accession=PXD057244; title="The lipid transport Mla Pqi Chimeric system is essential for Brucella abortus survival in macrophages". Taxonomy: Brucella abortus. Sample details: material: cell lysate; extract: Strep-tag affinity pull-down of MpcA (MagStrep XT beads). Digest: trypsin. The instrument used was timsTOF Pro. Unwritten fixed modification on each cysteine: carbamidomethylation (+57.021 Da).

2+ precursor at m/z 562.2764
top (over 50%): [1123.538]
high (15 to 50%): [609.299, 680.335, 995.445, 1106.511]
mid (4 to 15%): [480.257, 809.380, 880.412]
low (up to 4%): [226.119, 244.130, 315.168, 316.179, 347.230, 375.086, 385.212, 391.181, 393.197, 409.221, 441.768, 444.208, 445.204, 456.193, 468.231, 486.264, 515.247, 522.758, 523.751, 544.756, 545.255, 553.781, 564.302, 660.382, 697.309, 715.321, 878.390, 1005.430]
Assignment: KDAEAEAYAR
Assignment confidence: near certain
Modifications: none; Calculated monoisotopic mass: 1122.5306 Da; Share of listed intensity explained: 83%; Bond coverage: 8 of 9; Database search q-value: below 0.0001; Protein match: DUF1476 domain-containing protein (BruAb1_0856, Q57DR2); Protein positions: 45-54; Protein's organism: Brucella abortus; Measured neutral mass: 1122.538 Da
Peaks accounted for:
* 1123.538 = precursor
* 680.335 = y6
* 995.445 = y9
* 609.299 = y5
* 880.412 = y8
* 809.380 = y7
* 480.257 = y4
* 409.221 = y3
* 515.247 = b5
* 315.168 = b3
* 444.208 = b4
* 244.130 = b2
* 878.390 = b8
* 715.321 = b7
* 226.119 = b2-H2O
* 697.309 = b7-H2O